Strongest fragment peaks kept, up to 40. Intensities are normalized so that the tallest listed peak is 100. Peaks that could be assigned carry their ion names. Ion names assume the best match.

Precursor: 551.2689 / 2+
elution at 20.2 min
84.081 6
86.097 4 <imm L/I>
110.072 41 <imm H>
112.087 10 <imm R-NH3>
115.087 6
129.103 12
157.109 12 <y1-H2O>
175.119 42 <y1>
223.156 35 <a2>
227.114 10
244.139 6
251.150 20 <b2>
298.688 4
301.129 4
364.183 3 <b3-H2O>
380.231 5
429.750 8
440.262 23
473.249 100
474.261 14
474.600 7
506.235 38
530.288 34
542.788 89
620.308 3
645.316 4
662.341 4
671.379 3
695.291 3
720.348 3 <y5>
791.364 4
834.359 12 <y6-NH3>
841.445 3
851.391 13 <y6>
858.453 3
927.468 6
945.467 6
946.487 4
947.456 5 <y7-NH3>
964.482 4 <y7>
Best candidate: HIMMERER
ID confidence: 0.98
Close rivals: none
Precursor error: +1.2 ppm | Intensity explained: 34% | Cleavages seen: 4 of 7 | Protein match: G protein pathway suppressor 2 (Gps2, Q921N8) | Precursor neutral mass: 1100.523 Da

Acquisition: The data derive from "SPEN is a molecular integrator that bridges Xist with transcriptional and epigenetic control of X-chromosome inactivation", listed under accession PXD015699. Organism: Mus musculus. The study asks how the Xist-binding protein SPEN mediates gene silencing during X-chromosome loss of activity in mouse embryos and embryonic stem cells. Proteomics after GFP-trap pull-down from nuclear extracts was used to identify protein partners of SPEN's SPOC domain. Sample details: material: nuclear extract; extract: GFP-trap immunoprecipitate. The protease here was trypsin. Fragmentation by HCD; spectra measured on Q Exactive HF-X.